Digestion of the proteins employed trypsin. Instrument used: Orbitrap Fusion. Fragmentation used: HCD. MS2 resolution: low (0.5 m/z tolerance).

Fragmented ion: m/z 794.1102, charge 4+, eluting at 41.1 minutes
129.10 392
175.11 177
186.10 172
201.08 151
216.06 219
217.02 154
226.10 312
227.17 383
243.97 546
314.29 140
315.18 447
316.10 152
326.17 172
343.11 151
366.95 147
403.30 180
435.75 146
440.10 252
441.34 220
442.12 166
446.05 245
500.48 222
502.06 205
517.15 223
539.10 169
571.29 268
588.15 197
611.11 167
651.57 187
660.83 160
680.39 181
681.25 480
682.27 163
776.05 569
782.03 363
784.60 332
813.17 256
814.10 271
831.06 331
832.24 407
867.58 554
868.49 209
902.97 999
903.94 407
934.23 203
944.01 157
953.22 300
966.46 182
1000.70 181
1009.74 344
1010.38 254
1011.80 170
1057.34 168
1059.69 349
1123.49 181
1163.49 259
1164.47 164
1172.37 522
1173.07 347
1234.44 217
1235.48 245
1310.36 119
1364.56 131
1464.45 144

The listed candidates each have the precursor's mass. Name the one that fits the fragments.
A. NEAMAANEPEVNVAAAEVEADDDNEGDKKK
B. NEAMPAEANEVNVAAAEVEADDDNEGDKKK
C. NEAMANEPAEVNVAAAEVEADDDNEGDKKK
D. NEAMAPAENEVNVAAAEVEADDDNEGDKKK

Candidate A: NEAMAANEPEVNVAAAEVEADDDNEGDKKK. Counting the matched b and y ions gives 19 for A, 15 for B, 15 for C and 16 for D.

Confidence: 0.99
Peak assignments:
y3 +KKK 403.30
y10 1163.49
y11 +A 1234.44
y15²⁺ 832.24
y16²⁺ +A 867.58
y17²⁺ +A 902.97
y19²⁺ +NV 1009.74
y21²⁺ +EV 1123.49
y22²⁺ +P 1172.37
y22³⁺ 782.03
y26²⁺ 1364.56
b2 +NE 243.97
b3 +A 315.18
b4 +M 446.05
b5 +A 517.15
b6 +A 588.15
b10 1057.34
b24²⁺ 1235.48
y1-H2O 129.10
b2-H2O 226.10
b8-H2O 813.17
a2 216.06
y10 isotope 1164.47